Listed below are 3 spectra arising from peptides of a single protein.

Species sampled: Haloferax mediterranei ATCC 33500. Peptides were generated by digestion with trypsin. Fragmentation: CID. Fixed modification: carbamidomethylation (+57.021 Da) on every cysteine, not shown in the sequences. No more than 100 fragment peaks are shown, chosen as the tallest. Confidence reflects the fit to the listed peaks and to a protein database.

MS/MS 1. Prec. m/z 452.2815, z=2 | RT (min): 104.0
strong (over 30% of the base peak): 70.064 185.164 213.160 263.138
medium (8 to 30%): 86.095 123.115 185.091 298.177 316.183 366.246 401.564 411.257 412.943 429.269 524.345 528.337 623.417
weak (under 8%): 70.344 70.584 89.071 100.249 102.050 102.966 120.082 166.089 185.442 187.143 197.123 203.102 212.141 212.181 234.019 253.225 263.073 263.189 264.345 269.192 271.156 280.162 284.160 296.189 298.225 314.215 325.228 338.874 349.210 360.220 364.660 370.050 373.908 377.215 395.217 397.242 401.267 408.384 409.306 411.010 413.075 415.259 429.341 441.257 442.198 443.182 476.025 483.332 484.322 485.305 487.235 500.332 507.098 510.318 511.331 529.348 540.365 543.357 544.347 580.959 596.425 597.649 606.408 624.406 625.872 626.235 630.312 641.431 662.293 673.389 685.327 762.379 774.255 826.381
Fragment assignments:
y1 166.089
y2 263.138
b2 213.160
b3 314.215
b4 415.259
b5 528.337
b6 641.431
y6-H2O 673.389
b4-H2O 397.242
b6-H2O 623.417
a2 185.164
internal TT-H2O 185.091
internal TT 203.102
imm P 70.064
imm L/I 86.095
imm F 120.082
Matches:
  VLTTLIPF: strong

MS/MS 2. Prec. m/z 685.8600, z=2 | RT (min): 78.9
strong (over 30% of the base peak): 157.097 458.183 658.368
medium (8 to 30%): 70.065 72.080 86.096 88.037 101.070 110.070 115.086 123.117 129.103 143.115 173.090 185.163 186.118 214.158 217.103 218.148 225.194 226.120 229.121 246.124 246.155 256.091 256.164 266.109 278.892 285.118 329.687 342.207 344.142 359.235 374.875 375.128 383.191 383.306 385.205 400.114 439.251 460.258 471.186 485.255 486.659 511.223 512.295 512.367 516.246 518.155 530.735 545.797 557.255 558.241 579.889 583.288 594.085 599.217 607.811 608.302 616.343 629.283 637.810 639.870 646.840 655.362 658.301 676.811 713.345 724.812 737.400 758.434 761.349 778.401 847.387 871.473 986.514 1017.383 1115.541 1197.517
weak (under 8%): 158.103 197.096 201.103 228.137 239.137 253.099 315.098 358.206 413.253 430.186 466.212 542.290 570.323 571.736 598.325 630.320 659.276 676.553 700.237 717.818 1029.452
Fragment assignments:
y2 246.155
y3 359.235
y6 658.368
y6++ 329.687
y8 871.473
y9 986.514
y10 1115.541
y11++ 607.811
b1 157.097
b2 256.164
b3 385.205
b6 713.345
y4-NH3 413.253
a1 129.103
internal VED 344.142
internal VEDN 458.183
imm P 70.065
imm V 72.080
imm L/I 86.096
Matches:
  (+43.01)-IVEDNVPMAIAR: strong

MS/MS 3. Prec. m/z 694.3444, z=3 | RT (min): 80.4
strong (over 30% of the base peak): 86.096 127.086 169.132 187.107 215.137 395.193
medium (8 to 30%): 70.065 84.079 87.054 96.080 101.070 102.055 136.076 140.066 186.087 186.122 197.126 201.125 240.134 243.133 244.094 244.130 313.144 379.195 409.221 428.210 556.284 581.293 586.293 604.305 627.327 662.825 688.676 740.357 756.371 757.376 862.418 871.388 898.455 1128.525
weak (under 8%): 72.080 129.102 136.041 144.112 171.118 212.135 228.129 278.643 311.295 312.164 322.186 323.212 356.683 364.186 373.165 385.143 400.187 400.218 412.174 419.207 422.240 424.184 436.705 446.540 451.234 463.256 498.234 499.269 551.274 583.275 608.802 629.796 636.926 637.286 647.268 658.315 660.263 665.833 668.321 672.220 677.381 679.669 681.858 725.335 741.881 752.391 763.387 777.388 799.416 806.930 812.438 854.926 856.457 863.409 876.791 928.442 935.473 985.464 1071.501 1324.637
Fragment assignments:
y2 322.186
y3 409.221
y4 556.284
y4++ 278.643
y5 627.327
y6 756.371
y7 871.388
y9 1071.501
y10 1128.525
y12 1324.637
y12++ 662.825
b2 243.133
b4 428.210
b6 586.293
b7 757.376
b7++ 379.195
b15++ 763.387
b7-NH3 740.357
b8-NH3++ 419.207
b9-H2O 935.473
a2 215.137
a4 400.218
precursor-NH3+++ 688.676
imm P 70.065
imm V 72.080
imm L/I 86.096
imm N 87.054
imm E 102.055
Matches:
  IENATGK(+43.01)PVGSIDEAFSFR: strong

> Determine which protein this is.
Uncharacterized protein (HFX_1950, I3R5Y6).

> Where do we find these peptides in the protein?
IVEDNVPMAIAR (107-118), VLTTLIPF (120-127), IENATGKPVGSIDEAFSFR (131-149).

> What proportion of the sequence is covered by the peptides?
Coverage by residue: 39 of 179 (22%).